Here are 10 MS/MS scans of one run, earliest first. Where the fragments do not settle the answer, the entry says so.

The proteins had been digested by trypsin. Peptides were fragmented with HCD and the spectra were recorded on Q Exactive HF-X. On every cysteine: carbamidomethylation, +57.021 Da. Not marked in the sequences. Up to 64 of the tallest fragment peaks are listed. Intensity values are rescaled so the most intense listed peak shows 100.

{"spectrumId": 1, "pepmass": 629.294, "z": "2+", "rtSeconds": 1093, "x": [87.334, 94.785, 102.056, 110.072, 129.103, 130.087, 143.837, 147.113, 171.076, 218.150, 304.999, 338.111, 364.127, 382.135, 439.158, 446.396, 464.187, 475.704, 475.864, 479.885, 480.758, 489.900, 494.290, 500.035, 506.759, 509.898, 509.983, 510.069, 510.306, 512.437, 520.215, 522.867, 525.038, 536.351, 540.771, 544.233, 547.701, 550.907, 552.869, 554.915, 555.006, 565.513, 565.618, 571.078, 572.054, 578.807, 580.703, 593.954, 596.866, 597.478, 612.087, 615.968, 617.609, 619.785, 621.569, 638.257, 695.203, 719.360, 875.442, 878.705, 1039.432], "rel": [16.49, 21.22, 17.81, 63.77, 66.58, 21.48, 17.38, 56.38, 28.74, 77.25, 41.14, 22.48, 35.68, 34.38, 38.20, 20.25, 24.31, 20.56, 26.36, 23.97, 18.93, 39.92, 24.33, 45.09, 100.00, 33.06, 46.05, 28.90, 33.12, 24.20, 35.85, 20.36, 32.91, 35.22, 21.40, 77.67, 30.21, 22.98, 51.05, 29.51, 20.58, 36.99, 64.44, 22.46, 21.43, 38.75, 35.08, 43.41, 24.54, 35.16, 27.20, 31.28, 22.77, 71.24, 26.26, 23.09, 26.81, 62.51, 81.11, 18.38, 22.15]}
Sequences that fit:
1. EDHGVVESGEAK as its M+1 isotope [0.99]
Monoisotopic mass: 1255.5681 Da | Bonds covered: 6 of 11 | Neutral mass: 1256.573 Da (M+1 peak)
Fragment ions:
147.113 y1
218.150 y2
719.360 y7
875.442 y9
506.759 y10 2+
382.135 b3
439.158 b4
1039.432 b10
520.215 b10 2+
129.103 y1-H2O
130.087 y1-NH3
364.127 b3-H2O
102.056 a1
619.785 prec-H2O 2+
110.072 immonium H

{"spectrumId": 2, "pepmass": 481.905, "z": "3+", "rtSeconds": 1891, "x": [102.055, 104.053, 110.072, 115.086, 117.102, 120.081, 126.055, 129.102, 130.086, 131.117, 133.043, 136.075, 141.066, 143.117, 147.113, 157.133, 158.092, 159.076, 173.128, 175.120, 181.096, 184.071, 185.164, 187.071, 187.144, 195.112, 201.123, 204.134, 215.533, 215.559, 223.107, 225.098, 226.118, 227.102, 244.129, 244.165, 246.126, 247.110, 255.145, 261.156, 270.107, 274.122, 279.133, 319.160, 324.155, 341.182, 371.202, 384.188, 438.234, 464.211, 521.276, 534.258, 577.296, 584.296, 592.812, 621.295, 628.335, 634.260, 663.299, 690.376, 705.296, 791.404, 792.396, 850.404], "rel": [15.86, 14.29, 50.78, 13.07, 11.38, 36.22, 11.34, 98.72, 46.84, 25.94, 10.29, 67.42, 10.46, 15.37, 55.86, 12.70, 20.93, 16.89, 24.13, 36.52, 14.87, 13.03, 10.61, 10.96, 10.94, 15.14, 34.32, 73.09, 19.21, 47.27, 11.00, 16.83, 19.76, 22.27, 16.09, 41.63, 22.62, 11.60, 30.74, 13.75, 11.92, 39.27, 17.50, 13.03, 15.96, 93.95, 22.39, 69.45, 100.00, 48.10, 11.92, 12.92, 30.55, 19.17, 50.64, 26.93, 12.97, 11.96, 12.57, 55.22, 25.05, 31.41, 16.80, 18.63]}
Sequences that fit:
1. NNSSHIGLSYSHK [0.85]
Monoisotopic mass: 1442.6902 Da | Bonds covered: 6 of 12 | Neutral mass: 1442.693 Da | Termini: one end was not made by the enzyme
Fragment ions:
147.113 y1
371.202 y3
534.258 y4
621.295 y5
791.404 y7
521.276 y9 2+
129.102 y1-H2O
130.086 y1-NH3
110.072 immonium H
136.075 immonium Y

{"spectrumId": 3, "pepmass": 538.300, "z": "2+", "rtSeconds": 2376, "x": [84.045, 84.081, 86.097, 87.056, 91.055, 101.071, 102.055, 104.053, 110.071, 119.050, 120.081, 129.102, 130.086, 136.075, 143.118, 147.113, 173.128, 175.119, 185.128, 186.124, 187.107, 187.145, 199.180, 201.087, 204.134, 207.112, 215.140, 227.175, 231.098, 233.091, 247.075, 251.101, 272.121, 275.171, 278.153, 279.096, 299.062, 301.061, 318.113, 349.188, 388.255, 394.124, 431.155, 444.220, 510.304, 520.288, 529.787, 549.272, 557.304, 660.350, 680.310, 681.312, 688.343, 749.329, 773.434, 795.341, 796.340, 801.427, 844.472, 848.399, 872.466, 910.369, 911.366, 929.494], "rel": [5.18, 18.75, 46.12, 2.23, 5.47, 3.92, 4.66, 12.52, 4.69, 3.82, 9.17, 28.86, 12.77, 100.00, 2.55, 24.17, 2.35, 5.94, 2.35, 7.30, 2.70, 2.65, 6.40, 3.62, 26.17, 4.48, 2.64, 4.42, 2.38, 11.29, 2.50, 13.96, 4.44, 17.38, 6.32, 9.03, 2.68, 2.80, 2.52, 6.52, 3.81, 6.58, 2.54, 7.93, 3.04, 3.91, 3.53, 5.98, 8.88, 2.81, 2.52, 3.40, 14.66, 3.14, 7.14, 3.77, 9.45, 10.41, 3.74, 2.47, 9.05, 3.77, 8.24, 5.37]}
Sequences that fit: unassigned
Neutral mass: 1074.585 Da

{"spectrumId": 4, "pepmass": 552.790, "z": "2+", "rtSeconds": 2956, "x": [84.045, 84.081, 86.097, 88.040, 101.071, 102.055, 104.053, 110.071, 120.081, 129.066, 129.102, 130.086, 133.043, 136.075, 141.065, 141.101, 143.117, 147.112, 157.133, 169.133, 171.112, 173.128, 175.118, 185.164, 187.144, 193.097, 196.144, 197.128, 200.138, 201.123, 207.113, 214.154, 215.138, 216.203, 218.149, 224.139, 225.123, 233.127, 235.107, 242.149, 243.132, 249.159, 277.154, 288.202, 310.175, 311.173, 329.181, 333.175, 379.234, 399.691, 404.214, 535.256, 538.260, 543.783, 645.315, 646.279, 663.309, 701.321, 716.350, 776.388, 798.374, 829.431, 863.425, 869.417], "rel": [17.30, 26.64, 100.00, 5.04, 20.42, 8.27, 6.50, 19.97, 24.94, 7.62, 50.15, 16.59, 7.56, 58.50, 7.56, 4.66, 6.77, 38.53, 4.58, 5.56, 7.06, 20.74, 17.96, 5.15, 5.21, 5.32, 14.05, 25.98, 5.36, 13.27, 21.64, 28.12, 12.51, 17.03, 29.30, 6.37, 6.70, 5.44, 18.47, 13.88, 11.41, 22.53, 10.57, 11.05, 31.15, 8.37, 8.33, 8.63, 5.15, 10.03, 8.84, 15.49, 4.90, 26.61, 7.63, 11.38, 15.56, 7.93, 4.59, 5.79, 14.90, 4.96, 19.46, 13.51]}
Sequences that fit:
1. QLSIQMAN[Deamidated]AK [0.99]
Monoisotopic mass: 1103.5645 Da | Bonds covered: 8 of 9 | Neutral mass: 1103.565 Da
Fragment ions:
147.112 y1
218.149 y2
333.175 y3
404.214 y4
535.256 y5
663.309 y6
776.388 y7
863.425 y8
242.149 b2
329.181 b3
129.102 y1-H2O
130.086 y1-NH3
200.138 y2-H2O
201.123 y2-NH3
646.279 y6-NH3
224.139 b2-H2O
225.123 b2-NH3
311.173 b3-H2O
869.417 b8-H2O
101.071 a1
214.154 a2
543.783 prec-H2O 2+
84.045 immonium Q-NH3
84.081 immonium K-NH3
86.097 immonium L/I
104.053 immonium M

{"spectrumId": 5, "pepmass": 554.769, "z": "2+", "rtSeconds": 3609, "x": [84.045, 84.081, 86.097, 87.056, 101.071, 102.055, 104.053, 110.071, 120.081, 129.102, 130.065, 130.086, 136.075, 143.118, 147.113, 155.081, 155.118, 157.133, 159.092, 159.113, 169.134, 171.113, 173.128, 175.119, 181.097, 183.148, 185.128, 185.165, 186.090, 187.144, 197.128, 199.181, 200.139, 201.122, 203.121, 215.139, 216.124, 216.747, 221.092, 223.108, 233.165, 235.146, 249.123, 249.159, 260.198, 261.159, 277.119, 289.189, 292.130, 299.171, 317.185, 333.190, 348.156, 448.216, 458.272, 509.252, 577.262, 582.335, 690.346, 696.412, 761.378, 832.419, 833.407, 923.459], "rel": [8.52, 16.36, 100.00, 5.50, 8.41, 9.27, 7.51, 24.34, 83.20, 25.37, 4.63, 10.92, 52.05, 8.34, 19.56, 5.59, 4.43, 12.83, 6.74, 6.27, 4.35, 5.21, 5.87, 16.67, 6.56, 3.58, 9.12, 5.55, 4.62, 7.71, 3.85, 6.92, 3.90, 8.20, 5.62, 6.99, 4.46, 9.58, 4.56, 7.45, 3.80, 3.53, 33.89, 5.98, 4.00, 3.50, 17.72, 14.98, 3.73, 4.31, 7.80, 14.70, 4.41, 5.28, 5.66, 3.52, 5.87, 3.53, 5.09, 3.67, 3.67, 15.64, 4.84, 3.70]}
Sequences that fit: no confident match
Neutral mass: 1107.523 Da

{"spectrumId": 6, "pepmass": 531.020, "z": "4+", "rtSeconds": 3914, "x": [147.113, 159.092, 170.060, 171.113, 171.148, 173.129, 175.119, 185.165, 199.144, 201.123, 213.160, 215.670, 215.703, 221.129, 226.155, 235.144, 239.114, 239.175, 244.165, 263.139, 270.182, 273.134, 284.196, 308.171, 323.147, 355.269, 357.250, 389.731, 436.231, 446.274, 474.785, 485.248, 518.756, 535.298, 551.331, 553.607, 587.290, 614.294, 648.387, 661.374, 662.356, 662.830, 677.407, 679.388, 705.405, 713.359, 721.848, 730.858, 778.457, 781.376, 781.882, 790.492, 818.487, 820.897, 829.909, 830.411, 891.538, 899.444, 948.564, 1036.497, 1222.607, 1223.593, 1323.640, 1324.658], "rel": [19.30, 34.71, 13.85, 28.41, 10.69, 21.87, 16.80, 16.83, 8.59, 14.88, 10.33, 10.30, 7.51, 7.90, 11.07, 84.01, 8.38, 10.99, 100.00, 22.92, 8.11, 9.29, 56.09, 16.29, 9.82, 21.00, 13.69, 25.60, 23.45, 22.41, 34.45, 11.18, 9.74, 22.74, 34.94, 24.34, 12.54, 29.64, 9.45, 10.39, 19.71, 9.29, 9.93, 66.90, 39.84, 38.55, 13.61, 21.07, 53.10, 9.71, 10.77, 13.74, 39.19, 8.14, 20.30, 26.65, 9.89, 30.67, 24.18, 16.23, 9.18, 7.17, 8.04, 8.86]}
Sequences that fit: no reliable match
Neutral mass: 2120.051 Da

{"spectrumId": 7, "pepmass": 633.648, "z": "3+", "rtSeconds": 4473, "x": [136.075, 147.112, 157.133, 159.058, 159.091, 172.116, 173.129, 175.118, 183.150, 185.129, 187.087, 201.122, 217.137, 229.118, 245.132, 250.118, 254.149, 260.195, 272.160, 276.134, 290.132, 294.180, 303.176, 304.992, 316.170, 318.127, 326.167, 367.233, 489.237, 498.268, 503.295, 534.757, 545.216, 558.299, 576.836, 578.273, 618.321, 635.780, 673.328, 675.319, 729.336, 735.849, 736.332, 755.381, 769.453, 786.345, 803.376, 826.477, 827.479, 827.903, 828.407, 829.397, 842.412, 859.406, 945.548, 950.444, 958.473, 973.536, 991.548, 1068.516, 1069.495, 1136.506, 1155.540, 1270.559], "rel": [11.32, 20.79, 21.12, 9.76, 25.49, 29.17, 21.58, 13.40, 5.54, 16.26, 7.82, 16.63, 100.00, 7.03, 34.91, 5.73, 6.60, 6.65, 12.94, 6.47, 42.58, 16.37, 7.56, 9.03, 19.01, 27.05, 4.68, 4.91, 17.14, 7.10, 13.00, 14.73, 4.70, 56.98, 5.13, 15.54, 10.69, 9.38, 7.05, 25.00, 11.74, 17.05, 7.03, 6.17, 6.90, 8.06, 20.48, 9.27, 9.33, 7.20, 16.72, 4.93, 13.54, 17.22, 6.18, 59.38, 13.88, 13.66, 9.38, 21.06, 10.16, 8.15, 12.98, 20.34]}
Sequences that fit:
1. MIALSIDSPESHN[Deamidated]GWIK [0.99]
Monoisotopic mass: 1897.9244 Da | Bonds covered: 12 of 16 | Neutral mass: 1897.922 Da
Fragment ions:
147.112 y1
260.195 y2
503.295 y4
618.321 y5
755.381 y6
842.412 y7
1068.516 y9
534.757 y9 2+
1155.540 y10
578.273 y10 2+
1270.559 y11
635.780 y11 2+
735.849 y13 2+
827.903 y15 2+
245.132 b2
316.170 b3
498.268 b5-H2O
217.137 a2
254.149 internal ALS-H2O
272.160 internal ALS
159.091 immonium W

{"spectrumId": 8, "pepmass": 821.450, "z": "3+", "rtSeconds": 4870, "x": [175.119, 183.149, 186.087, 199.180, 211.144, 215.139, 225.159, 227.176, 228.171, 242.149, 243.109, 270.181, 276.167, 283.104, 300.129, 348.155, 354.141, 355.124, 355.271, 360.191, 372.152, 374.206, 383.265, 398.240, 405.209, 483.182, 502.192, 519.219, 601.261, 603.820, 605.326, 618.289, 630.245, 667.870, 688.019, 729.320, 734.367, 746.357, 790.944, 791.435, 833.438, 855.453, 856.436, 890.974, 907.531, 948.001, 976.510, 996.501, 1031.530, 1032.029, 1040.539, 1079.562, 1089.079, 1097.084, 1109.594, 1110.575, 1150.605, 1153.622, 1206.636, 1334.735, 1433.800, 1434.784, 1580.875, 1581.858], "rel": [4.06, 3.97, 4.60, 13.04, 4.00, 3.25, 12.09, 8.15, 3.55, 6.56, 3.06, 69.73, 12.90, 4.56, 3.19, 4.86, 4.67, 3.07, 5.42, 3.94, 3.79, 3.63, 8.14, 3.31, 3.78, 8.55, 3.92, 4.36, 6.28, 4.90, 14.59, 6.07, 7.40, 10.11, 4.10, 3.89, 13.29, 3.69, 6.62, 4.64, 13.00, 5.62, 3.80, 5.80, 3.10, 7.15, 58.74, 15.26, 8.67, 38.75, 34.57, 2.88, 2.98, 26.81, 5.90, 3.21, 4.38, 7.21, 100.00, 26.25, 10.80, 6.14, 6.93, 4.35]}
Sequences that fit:
1. GVLLQGNAEFIK[Methyl]PLYAESIETR [0.80]
Neutral mass: 2461.328 Da
Fragment ions:
175.119 y1
276.167 y2
405.209 y3
605.326 y5
734.367 y6
1433.800 y12
1580.875 y13
790.944 y13 2+
855.453 y14 2+
890.974 y15 2+
948.001 y16 2+
976.510 y17 2+
1040.539 y18 2+
1097.084 y19 2+
1153.622 y20 2+
270.181 b3
383.265 b4
1031.530 y18-H2O 2+
1032.029 y18-NH3 2+
355.271 a4
183.149 internal PL-CO
186.087 internal QG
199.180 internal LL-CO
211.144 internal PL
227.176 internal LL
242.149 internal LQ
243.109 internal GNA
300.129 internal QGN
348.155 internal AEF
372.152 internal GNAE
374.206 internal PLY

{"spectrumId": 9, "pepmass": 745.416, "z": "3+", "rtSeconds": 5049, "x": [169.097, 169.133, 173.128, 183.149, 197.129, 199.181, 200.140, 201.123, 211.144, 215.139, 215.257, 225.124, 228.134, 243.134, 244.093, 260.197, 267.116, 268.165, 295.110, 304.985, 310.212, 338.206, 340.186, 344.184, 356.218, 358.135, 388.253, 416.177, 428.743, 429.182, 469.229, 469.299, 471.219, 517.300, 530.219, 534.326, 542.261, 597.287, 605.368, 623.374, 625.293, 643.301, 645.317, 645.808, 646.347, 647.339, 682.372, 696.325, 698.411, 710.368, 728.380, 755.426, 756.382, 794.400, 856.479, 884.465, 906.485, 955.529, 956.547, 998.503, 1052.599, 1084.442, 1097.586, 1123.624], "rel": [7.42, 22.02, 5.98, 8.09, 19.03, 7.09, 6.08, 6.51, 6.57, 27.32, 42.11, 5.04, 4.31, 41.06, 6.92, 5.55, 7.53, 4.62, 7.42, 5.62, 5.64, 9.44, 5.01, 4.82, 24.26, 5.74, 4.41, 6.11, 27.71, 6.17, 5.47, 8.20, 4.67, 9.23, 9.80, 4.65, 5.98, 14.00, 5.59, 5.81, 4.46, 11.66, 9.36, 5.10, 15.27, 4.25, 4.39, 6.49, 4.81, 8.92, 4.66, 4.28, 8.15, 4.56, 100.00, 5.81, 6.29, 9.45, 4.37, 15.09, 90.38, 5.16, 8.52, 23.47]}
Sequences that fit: no confident match
Neutral mass: 2233.226 Da

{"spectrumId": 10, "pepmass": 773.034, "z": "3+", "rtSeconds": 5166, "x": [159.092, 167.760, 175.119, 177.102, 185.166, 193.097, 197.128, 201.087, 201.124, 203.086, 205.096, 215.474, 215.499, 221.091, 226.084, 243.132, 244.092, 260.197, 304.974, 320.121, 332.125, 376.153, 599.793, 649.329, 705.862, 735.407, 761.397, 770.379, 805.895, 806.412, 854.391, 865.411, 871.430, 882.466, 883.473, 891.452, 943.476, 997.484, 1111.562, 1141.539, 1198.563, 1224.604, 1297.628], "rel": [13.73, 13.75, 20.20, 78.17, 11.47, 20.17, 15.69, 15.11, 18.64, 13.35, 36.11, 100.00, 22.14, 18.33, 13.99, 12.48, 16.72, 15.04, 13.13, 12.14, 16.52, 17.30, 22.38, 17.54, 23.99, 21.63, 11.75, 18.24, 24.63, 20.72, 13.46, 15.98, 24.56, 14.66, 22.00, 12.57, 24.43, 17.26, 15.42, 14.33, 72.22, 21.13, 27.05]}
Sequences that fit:
1. GFDQQMAEIVGSYME[Methyl]KENVK [0.35]
2. GFDQQMAEIVGSYMEKE[Methyl]NVK [0.35]
3. GFDQQMAEIVGSYMEK[Methyl]ENVK [0.10]
The doubt is over which residue is modified.
Neutral mass: 2316.080 Da
Fragment ions for the first candidate:
891.452 y7
1141.539 y9
1198.563 y10
599.793 y10 2+
1297.628 y11
649.329 y11 2+
705.862 y12 2+
770.379 y13 2+
805.895 y14 2+
871.430 y15 2+
205.096 b2
320.121 b3
761.397 y13-H2O 2+
177.102 a2
201.087 internal AE
243.132 internal EI
244.092 internal DQ
332.125 internal MAE